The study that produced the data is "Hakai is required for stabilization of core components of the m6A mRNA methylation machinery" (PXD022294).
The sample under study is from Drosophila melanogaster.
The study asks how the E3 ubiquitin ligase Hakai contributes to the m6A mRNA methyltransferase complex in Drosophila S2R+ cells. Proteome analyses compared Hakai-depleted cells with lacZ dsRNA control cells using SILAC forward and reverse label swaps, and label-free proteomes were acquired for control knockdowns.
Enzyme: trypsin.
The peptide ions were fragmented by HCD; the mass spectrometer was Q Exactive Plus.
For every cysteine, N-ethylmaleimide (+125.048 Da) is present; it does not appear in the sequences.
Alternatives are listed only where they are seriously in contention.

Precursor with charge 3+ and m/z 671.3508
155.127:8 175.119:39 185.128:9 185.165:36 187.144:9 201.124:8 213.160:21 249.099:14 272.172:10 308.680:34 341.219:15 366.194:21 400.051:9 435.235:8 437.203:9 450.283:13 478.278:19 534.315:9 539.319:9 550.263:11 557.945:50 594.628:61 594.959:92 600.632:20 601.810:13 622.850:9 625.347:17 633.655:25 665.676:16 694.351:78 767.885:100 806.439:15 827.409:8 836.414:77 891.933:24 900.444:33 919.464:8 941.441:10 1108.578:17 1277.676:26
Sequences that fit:
- IVQHFGQGIVSDDGRIDR - 0.90
Theoretical neutral mass: 2011.0235 Da; Error: +3.5 ppm; Explained intensity: 66%; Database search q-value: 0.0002; Neutral mass: 2011.031 Da
Peak annotations:
- 175.119: y1
- 308.680: y5++
- 366.194: y6++
- 601.810: y11++
- 694.351: y13++
- 767.885: y14++
- 836.414: y15++
- 557.945: y15+++
- 900.444: y16++
- 600.632: y16+++
- 633.655: y17+++
- 213.160: b2
- 341.219: b3
- 478.278: b4
- 625.347: b5
- 919.464: b17++
- 827.409: y15-H2O++
- 891.933: y16-NH3++
- 185.165: a2
- 450.283: a4
- 665.676: prec-NH3+++